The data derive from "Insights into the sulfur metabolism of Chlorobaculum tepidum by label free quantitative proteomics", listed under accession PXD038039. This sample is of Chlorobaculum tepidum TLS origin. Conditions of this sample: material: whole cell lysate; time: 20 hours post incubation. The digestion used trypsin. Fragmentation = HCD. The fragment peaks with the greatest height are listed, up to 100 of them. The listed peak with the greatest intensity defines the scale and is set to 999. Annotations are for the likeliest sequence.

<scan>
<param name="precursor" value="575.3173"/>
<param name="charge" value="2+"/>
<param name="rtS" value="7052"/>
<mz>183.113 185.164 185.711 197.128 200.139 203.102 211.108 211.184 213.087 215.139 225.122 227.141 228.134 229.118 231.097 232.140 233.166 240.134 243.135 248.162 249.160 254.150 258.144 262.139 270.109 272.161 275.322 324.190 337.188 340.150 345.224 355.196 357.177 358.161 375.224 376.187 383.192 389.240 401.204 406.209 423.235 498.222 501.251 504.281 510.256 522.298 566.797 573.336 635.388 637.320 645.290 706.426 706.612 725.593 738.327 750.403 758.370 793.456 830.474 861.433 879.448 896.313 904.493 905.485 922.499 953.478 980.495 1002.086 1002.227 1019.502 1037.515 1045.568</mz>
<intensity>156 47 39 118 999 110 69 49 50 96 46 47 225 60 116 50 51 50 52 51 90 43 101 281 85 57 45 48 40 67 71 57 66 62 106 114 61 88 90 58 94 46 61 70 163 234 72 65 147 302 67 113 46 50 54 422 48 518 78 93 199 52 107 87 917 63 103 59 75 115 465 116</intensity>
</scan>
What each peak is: a2 = 200.14 | y8 = 922.50 | y7 = 793.46 | y4 = 522.30 | b2 = 228.13 | y5 = 635.39 | y6 = 706.43 | y8-H2O = 904.49 | int IE-CO = 215.14 | y3 = 423.24 | int IESA = 401.20 | b2-NH3 = 211.11 | b3-NH3 = 340.15 | b3 = 357.18 | y3-NH3 = 406.21 | int SAL = 272.16 | int IE = 243.14 | b5-NH3 = 498.22 | int IE-H2O = 225.12 | int SAL-H2O = 254.15
Candidate sequences:
* NIESALVFTR: very strong
Mods: none | Intensity explained: 44% | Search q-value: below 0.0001 | Protein's organism: Chlorobaculum tepidum | Observed mass: 1148.620 Da